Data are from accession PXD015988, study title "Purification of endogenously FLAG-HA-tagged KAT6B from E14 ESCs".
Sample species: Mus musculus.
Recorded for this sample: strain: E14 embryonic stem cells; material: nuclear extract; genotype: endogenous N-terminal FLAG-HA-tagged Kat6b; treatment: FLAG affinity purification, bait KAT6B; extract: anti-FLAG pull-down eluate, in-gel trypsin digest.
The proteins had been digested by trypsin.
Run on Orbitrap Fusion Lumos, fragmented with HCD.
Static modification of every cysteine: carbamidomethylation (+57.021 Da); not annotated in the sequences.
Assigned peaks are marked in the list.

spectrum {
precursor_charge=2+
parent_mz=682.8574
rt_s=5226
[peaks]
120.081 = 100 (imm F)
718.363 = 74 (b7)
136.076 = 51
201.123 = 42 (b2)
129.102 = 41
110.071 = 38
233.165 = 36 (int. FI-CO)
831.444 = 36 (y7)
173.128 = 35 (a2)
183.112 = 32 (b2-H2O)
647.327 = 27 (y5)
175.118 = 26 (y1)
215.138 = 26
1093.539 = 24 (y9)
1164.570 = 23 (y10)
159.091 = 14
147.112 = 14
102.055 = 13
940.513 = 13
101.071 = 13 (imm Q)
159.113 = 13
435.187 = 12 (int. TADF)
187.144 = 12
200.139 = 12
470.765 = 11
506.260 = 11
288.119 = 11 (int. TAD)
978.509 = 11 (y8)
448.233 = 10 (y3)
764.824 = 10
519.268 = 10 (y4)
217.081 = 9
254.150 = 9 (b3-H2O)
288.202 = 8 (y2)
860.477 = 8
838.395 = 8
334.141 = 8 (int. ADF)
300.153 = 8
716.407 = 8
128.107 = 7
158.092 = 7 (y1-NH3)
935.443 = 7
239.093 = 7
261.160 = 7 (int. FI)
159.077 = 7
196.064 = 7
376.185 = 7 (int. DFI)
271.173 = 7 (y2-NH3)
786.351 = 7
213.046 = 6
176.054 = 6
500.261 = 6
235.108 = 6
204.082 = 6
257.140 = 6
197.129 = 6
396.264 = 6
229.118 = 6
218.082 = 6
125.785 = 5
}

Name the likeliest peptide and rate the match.
VTADFIAQACLR [highly likely, 90%]

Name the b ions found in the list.
b2 and b7.